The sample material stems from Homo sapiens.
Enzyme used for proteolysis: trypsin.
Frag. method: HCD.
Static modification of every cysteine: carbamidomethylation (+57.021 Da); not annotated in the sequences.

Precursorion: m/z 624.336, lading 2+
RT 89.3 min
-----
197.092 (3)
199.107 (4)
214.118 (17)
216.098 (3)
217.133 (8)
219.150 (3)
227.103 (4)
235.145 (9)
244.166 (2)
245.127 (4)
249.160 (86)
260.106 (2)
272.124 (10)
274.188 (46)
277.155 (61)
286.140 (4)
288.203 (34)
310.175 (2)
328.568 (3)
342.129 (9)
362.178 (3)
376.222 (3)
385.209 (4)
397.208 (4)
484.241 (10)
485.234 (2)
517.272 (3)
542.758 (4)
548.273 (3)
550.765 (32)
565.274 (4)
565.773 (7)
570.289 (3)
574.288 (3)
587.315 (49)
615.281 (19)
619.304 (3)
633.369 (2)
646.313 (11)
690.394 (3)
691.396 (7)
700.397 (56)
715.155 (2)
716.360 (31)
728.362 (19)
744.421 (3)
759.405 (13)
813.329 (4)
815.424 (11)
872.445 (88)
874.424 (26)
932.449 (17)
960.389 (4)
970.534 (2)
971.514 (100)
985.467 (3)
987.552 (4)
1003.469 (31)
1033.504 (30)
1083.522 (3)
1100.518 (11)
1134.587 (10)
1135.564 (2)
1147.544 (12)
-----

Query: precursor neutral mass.
1246.657 Da, from (m/z − 1.00728) × 2.

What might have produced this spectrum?
* IYVGN(+0.98)LPTDVR (confidence 99%)

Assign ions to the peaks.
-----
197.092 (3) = unassigned
199.107 (4) = int. PT
214.118 (17) = unassigned
216.098 (3) = unassigned
217.133 (8) = unassigned
219.150 (3) = unassigned
227.103 (4) = unassigned
235.145 (9) = unassigned
244.166 (2) = unassigned
245.127 (4) = unassigned
249.160 (86) = a2
260.106 (2) = unassigned
272.124 (10) = int. VGN(+0.98)
274.188 (46) = y2
277.155 (61) = b2
286.140 (4) = int. GN(+0.98)L
288.203 (34) = unassigned
310.175 (2) = unassigned
328.568 (3) = unassigned
342.129 (9) = unassigned
362.178 (3) = unassigned
376.222 (3) = b3
385.209 (4) = int. VGN(+0.98)L
397.208 (4) = unassigned
484.241 (10) = unassigned
485.234 (2) = unassigned
517.272 (3) = unassigned
542.758 (4) = unassigned
548.273 (3) = b5
550.765 (32) = unassigned
565.274 (4) = unassigned
565.773 (7) = unassigned
570.289 (3) = y5-NH3
574.288 (3) = unassigned
587.315 (49) = y5
615.281 (19) = unassigned
619.304 (3) = unassigned
633.369 (2) = unassigned
646.313 (11) = unassigned
690.394 (3) = unassigned
691.396 (7) = unassigned
700.397 (56) = y6
715.155 (2) = unassigned
716.360 (31) = unassigned
728.362 (19) = unassigned
744.421 (3) = unassigned
759.405 (13) = unassigned
813.329 (4) = unassigned
815.424 (11) = y7
872.445 (88) = y8
874.424 (26) = unassigned
932.449 (17) = unassigned
960.389 (4) = unassigned
970.534 (2) = unassigned
971.514 (100) = y9
985.467 (3) = unassigned
987.552 (4) = unassigned
1003.469 (31) = unassigned
1033.504 (30) = unassigned
1083.522 (3) = unassigned
1100.518 (11) = unassigned
1134.587 (10) = y10
1135.564 (2) = unassigned
1147.544 (12) = unassigned
-----